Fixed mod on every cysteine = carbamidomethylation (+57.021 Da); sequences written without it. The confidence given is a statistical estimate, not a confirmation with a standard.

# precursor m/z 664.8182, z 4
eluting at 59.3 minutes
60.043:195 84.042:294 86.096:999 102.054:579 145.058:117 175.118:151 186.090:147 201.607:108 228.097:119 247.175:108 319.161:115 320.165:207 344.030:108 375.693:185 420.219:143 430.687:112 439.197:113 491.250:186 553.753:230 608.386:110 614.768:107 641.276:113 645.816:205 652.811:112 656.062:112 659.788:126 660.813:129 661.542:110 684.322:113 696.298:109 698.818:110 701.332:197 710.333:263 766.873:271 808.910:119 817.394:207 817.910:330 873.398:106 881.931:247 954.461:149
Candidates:
1) IAHGGEGQGSETIEFEHCIIATGSR (strong, 90%)
Elemental formula: C111H174N34O40S
Monoisotopic mass: 2655.2347 Da
Error: +3.4 ppm
Share of listed intensity explained: 61%
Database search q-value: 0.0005
Protein match: Dihydrolipoyl dehydrogenase (pdhD, I3R8Q9)
Organism: Haloferax mediterranei
Neutral mass: 2655.244 Da
Order not shown by the fragments: I1-S10, F15-I20, T22-S24
Peaks accounted for: Imm-S at 60.043, Imm-E-H2O at 84.042, Imm-L/I at 86.096, Imm-E at 102.054, int(GS) at 145.058, y1 at 175.118, y4-H2O^2+ at 201.607, y4 at 420.219, b10-NH3^2+ at 439.197, y5 at 491.250, b12-H2O^2+ at 553.753, y11^2+ at 645.816, y12-H2O^2+ at 701.332, y12^2+ at 710.333, y13^2+ at 766.873, y14^2+ at 817.394, y15-NH3^2+ at 873.398, y15^2+ at 881.931

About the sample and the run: Source species: Haloferax mediterranei ATCC 33500. The sample was digested using trypsin. Dissociation method: CID.